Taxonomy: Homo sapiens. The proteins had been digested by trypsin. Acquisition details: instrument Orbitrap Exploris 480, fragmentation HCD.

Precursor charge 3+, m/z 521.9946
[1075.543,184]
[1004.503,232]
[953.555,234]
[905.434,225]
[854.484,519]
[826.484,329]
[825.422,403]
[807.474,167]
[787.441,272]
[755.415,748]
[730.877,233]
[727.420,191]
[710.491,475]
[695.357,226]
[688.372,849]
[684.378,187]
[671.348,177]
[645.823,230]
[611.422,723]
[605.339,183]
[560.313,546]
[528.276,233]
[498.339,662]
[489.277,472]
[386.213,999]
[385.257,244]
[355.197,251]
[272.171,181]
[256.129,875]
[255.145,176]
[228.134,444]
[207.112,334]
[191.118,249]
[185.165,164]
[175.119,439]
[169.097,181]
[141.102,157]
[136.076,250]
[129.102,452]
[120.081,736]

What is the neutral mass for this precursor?
By the relation M = (m/z − 1.00728) × 3, M is 1562.962 Da.

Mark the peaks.
y1 (175.119), y2 (272.171), y3 (385.257), y4 (498.339), y5 (611.422), y6 (710.491), b7 (684.378), b8 (755.415), b9 (854.484), b10 (953.555), y2-NH3 (255.145), a8 (727.420), a9 (826.484), internal-GAV (228.134)

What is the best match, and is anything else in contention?
* ALRQSAGAVVIILPR	almost certain